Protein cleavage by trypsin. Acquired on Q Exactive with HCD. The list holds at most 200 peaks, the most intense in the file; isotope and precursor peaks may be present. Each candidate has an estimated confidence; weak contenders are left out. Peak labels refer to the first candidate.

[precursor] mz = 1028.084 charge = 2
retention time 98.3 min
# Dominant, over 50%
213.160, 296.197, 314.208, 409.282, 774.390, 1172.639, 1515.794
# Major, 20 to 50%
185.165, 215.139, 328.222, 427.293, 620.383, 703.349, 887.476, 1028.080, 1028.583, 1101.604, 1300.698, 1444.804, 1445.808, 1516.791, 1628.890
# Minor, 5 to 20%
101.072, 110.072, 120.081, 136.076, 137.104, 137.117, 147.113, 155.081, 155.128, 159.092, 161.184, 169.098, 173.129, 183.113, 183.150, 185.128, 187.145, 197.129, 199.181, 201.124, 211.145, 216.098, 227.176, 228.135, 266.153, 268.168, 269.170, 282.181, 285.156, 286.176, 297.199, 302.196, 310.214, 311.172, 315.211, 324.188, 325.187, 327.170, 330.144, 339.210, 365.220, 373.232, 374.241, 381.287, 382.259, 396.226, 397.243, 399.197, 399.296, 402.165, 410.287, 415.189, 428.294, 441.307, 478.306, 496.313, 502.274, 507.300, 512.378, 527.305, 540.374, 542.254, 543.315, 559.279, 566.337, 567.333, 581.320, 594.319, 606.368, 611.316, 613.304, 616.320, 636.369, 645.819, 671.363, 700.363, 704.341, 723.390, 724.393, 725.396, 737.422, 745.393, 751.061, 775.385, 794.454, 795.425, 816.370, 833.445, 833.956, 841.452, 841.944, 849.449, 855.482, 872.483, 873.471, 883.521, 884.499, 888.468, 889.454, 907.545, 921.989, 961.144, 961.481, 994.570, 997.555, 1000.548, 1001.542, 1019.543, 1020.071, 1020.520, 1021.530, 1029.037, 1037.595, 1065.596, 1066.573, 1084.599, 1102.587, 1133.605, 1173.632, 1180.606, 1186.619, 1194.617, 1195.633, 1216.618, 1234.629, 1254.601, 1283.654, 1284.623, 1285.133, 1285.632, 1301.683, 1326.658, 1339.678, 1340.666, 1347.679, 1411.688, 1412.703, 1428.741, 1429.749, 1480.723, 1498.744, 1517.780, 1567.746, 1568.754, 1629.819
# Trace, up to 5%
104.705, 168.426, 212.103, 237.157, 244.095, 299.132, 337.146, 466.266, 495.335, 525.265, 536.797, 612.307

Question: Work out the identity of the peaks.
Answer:
y1 155.128
y2 302.196
y3 373.232
y4 502.274
y5 616.320
y6 703.349
y7 774.390
y8 887.476
y9 1000.548
y10 1101.604
y11 1172.639
y12 1300.698
y13 1428.741
y14 1515.794
y15 1628.890
b2 213.160
b3 314.208
b4 427.293
b5 540.374
b8 883.521
y1-H2O 137.117
y14-NH3 1498.744
b3-H2O 296.197
b4-H2O 409.282
b10-H2O 1037.595
a2 185.165
a4 399.296
a5 512.378
prec++ 1028.080
int. VT-CO 173.129
int. VT-H2O 183.113
int. LA 185.128
int. TL-CO 187.145
int. TL-H2O 197.129
int. LI-CO 199.181
int. VT 201.124
int. TL 215.139
int. SQ 216.098
int. LI 227.176
int. NE 244.095
int. ATL-H2O 268.168
int. ATL 286.176
int. TLI-H2O 310.214
int. TLI 328.222
int. ASNE 402.165
immonium Q 101.072
immonium F 120.081
b3-H2O 13C 297.199
b3 13C 315.211
b4-H2O 13C 410.287
b4 13C 428.294
prec++ 13C 1028.583
y13 13C 1429.749
y14 13C 1516.791

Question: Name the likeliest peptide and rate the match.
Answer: LVTLISQQATLLASNEAFK(+8.01)
Confidence: 99%

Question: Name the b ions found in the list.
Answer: b2, b3, b4, b5 and b8.

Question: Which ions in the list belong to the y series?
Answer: y1, y2, y3, y4, y5, y6, y7, y8, y9, y10, y11, y12, y13, y14 and y15.

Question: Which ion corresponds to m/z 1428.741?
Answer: Assignment for m/z 1428.741: y13, i.e. the last 13 residues (QQATLLASNEAFK), charge 1+.